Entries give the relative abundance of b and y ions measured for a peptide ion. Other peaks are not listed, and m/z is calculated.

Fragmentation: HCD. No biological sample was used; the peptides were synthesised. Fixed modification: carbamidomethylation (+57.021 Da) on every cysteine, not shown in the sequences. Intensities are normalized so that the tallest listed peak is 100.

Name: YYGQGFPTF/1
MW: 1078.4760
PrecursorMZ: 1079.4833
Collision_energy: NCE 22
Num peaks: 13
327.134 2 b2
364.187 40 y3
384.155 1 b3
511.255 12 y4
512.214 8 b4
568.277 6 y5
569.235 4 b5
696.335 6 y6
716.304 100 b6
753.357 17 y7
813.357 4 b7
914.404 11 b8
916.420 2 y8

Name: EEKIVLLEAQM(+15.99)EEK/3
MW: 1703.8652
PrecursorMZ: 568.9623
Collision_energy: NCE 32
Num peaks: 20
147.113 15 y1
259.092 2 b2
276.155 11 y2
340.650 5 y5^2+
356.716 6 b6^2+
376.168 11 y6^2+
387.187 16 b3
405.198 11 y3
497.232 2 y8^2+
500.271 19 b4
552.233 35 y4
599.340 27 b5
680.292 36 y5
712.424 53 b6
751.329 100 y6
825.508 12 b7
880.372 90 y7
954.551 6 b8
993.456 24 y8
1106.540 2 y9

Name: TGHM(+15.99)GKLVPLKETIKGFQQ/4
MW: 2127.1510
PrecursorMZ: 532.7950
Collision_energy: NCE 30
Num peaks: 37
147.076 40 y1
159.076 12 b2
275.135 4 y2
296.135 16 b3
313.169 2 b9^3+
314.647 14 b6^2+
371.189 27 b7^2+
420.723 100 b8^2+
436.576 12 b12^3+
443.171 8 b4
469.250 17 b9^2+
470.259 11 b13^3+
500.192 3 b5
507.953 7 b14^3+
525.792 31 b10^2+
539.798 5 y9^2+
550.652 5 b15^3+
569.659 4 b16^3+
589.839 14 b11^2+
596.340 3 y10^2+
611.682 9 y16^3+
618.682 11 b17^3+
628.287 11 b6
644.867 28 y11^2+
654.361 10 b12^2+
657.368 10 y17^3+
661.368 14 b18^3+
676.375 11 y18^3+
694.401 4 y12^2+
704.884 13 b13^2+
720.404 8 y6
741.371 14 b7
761.427 12 b14^2+
821.452 12 y7
840.440 33 b8
950.494 7 y8
1050.576 5 b10

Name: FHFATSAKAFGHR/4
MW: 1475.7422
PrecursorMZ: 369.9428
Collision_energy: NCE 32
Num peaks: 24
156.593 8 y2^2+
175.119 41 y1
185.103 3 y3^2+
258.638 6 y4^2+
262.817 2 y7^3+
285.135 88 b2
291.828 2 y8^3+
294.156 6 y5^2+
312.178 13 y2
349.189 2 y10^3+
358.204 26 y6^2+
369.199 44 y3
393.722 10 y7^2+
432.203 46 b3
437.238 17 y8^2+
487.762 10 y9^2+
503.240 9 b4
516.268 57 y4
523.281 6 y10^2+
587.305 100 y5
604.288 1 b5
715.400 15 y6
786.437 6 y7
873.469 3 y8

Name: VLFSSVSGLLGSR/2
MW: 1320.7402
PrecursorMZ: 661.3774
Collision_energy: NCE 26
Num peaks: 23
175.119 2 y1
213.160 100 b2
262.151 4 y2
319.172 25 y3
360.228 21 b3
432.257 14 y4
438.251 2 y9^2+
447.260 9 b4
481.767 1 y10^2+
534.292 5 b5
545.341 4 y5
555.301 27 y11^2+
602.362 24 y6
611.843 4 y12^2+
633.361 4 b6
689.394 54 y7
720.393 1 b7
788.462 19 y8
875.495 22 y9
890.498 1 b9
962.527 33 y10
1109.595 43 y11
1222.679 2 y12

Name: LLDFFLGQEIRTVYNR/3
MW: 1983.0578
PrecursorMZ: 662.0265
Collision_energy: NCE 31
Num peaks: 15
175.119 2 y1
227.175 11 b2
342.202 12 b3
452.225 1 y3
461.267 5 y7^2+
489.271 2 b4
525.788 1 y8^2+
589.817 2 y9^2+
618.328 27 y10^2+
636.339 2 b5
674.870 26 y11^2+
748.404 35 y12^2+
821.939 32 y13^2+
879.452 100 y14^2+
935.994 15 y15^2+

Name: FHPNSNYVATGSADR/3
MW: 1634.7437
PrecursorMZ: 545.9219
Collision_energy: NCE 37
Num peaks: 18
175.119 34 y1
285.135 32 b2
290.146 3 y2
303.646 2 y6^2+
349.156 6 b6^2+
361.183 6 y3
430.688 5 b7^2+
448.215 16 y4
496.230 6 b4
505.237 54 y5
583.262 6 b5
606.284 54 y6
677.321 100 y7
697.305 37 b6
776.390 12 y8
860.369 42 b7
959.437 5 b8
1030.474 2 b9